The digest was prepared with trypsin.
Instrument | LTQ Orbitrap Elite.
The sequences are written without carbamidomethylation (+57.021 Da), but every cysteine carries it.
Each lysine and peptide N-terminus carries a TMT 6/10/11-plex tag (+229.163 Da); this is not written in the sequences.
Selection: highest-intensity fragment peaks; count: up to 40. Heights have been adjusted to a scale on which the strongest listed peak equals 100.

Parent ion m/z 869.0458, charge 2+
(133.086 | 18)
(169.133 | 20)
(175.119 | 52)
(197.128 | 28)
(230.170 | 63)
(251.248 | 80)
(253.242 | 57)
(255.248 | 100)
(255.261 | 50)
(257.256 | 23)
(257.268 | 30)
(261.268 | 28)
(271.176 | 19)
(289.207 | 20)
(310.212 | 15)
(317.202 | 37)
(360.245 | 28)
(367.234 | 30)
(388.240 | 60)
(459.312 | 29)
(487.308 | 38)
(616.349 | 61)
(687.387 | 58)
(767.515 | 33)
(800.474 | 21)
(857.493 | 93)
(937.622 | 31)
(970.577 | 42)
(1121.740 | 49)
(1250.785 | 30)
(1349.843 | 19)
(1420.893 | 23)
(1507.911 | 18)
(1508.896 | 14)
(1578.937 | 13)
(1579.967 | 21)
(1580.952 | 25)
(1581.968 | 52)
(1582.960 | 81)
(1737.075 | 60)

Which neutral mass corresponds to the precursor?
Mass (neutral) 1736.077 Da, computed as (m/z − 1.00728) × 2.

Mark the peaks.
175.119 y(1) +R, 767.515 y(7), 937.622 y(9) +GL, 1121.740 y(11) +AL, 1250.785 y(12) +E, 1349.843 y(13) +V, 1420.893 y(14) +A, 317.202 b(1) +S, 388.240 b(2) +A, 487.308 b(3) +V, 616.349 b(4) +E, 687.387 b(5) +A, 800.474 b(6) +L, 857.493 b(7) +G, 970.577 b(8) +L, 271.176 y(2)-NH3, 289.207 a(1), 360.245 a(2), 459.312 a(3), 1737.075 prec, 169.133 internal PV-CO, 197.128 internal PV, 310.212 internal LPV, 367.234 internal GLPV, 230.170 tag ion

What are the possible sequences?
SAVEALGLPVLGILR
Est. probability: 99%

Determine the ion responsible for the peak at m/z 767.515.
The ion y(7) accounts for m/z 767.515: the last 7 residues (PVLGILR), charge 1+.

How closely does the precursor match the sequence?
Expected m/z 869.0454; deviation +0.4 ppm.

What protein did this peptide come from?
Acetyl-CoA acyltransferase 1 (A0A3Q2CLQ9), residues 292 to 306.

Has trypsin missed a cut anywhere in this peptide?
It has none.